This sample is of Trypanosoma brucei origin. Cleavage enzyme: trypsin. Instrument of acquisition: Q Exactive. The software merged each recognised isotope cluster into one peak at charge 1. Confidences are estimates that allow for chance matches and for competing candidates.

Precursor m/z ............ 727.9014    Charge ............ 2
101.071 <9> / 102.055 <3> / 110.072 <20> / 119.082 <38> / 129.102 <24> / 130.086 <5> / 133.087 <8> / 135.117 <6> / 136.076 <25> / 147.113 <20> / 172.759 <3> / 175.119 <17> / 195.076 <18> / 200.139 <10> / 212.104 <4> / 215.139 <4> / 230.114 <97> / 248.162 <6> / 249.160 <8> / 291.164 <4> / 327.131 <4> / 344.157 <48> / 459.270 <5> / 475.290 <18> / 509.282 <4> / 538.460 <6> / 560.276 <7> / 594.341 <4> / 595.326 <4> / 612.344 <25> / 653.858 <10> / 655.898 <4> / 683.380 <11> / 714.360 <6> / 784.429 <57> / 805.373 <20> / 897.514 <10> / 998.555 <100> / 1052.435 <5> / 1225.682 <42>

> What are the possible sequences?
TQNITITAHGGLTK (0.99)

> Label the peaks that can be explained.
{"immonium Q": 101.071, "immonium H": 110.072, "y1-H2O": 129.102, "y1-NH3": 130.086, "y1": 147.113, "b2-H2O": 212.104, "internal-IT": 215.139, "b2": 230.114, "y2": 248.162, "b3-NH3": 327.131, "b3": 344.157, "y5": 475.290, "y6-H2O": 594.341, "y6-NH3": 595.326, "y6": 612.344, "y7": 683.380, "y8": 784.429, "y9": 897.514, "y10": 998.555, "y12": 1225.682}

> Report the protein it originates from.
Heat shock 70 kDa protein, mitochondrial, putative (Tb06.4F7.750, Q585X3), residues 516 to 529.

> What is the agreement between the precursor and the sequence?
The calculated m/z is 727.9017, so the error is -0.4 ppm.

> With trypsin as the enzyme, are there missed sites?
None present.

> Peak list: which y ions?
y1, y2, y5, y6, y7, y8, y9, y10 and y12.